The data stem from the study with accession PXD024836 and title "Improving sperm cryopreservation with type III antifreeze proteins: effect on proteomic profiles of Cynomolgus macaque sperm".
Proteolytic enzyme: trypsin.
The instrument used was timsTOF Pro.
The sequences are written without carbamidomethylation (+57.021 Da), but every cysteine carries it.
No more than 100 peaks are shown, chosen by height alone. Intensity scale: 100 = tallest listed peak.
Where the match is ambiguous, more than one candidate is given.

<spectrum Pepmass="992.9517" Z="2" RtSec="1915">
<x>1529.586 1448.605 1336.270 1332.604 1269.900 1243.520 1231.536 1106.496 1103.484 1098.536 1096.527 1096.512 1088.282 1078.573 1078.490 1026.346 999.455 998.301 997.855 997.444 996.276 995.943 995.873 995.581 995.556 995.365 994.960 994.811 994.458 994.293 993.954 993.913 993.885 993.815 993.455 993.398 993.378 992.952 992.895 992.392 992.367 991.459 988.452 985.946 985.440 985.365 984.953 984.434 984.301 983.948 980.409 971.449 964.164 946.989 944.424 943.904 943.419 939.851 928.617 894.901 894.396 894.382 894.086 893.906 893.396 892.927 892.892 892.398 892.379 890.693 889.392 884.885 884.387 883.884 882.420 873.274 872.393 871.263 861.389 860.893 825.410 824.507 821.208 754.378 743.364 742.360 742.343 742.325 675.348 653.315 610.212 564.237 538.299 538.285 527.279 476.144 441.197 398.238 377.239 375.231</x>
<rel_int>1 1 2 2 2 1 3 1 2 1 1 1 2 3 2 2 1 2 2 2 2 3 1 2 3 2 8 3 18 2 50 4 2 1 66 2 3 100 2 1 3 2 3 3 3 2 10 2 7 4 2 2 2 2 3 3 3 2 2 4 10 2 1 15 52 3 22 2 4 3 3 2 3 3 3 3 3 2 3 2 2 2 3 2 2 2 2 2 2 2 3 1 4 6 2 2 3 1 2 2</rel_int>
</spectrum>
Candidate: VTPVEN[Deamidated]TM[Oxidation]VDQTDYSIR
Probability: 95%
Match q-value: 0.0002
Neutral mass: 1983.889 Da
Explained peaks:
  375.231 y3+
  538.299 y4+
  653.315 y5+
  754.378 y6+
  882.420 y7+
  997.444 y8+
  1096.527 y9+
  892.892 y15++
  943.419 y16++
  742.360 b7+
  889.392 b8+
  988.452 b9+
  1103.484 b10+
  1231.536 b11+
  1332.604 b12+
  980.409 y8-NH3+
  1078.490 y9-H2O+
  860.893 y15-CH4SO++
  883.884 y15-H2O++
  884.387 y15-NH3++
  971.449 b9-NH3+
  861.389 a8+
  983.948 precursor-H2O++
  984.434 precursor-NH3++
  992.952 precursor++
  743.364 b7+ isotope
  884.885 y15-NH3++ isotope
  993.455 precursor++ isotope